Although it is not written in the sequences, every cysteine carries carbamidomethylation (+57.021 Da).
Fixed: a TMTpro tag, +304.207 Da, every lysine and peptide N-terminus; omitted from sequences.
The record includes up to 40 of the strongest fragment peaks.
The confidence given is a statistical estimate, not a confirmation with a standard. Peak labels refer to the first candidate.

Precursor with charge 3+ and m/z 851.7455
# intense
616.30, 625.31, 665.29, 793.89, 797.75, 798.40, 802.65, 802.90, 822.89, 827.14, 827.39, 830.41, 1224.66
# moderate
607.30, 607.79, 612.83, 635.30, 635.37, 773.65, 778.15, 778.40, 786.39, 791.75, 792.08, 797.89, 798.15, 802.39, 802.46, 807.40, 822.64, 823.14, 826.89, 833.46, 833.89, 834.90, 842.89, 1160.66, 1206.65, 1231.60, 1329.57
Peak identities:
1224.66 → y8
612.83 → y8^2
1329.57 → b8
665.29 → b8^2
1160.66 → y8-64
1206.65 → y8-18
797.89 → y12-98^2
1231.60 → b8-98
616.30 → b8-98^2
830.41 → parent-64^3
Match: ERRDGS[Phospho]EDPSTNVM[Oxidation]QK (low)
Precursor neutral mass: 2552.215 Da

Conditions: The biological source of the sample is Mus musculus. Recorded for this sample: material: bone marrow-derived macrophages. Digestion was done with trypsin. Measured on Orbitrap Eclipse (CID).